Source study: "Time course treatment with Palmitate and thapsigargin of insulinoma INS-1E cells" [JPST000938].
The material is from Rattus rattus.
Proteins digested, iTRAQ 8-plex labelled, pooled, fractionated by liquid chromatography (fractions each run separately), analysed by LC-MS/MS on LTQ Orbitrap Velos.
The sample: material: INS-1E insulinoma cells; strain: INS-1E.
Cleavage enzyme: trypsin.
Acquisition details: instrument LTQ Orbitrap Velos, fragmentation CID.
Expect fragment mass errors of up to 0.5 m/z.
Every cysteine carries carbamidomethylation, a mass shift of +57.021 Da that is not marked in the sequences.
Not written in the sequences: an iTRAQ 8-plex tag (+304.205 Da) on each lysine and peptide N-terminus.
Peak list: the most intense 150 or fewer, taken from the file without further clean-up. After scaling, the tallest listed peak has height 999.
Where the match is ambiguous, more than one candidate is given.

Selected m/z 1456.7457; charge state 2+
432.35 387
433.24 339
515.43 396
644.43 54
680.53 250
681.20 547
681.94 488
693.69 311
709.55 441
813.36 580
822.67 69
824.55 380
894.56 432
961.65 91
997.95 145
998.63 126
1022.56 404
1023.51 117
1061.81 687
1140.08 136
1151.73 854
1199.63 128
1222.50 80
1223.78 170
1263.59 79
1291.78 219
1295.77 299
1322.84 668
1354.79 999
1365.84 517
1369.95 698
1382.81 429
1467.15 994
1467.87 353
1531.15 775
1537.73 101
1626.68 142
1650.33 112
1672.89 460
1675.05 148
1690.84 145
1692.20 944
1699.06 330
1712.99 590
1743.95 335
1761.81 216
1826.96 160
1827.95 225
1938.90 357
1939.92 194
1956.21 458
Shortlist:
  GAIYLAEEACPGISDTM(ox)VAQLVQR (90%)
PTMs: oxidation on M17; Theoretical neutral mass: 2911.4726 Da; Error: +1.4 ppm; Share of listed intensity explained: 34%; Bonds covered: 10 of 23; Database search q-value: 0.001; Protein: Serine/threonine-protein kinase 24 (Stk24, B0LT89); Position in protein: 394-417; Neutral mass: 2911.477 Da
Matched peaks:
mz,ion
1354.79,a10
1151.73,b8
1531.15,y14
1061.81,y9
813.36,y7
709.55,b4
1382.81,b10
1022.56,b7
515.43,y4
1761.81,y16
1690.84,y15
1023.51,b7 isotope
1222.50,b9
1263.59,y11
822.67,b5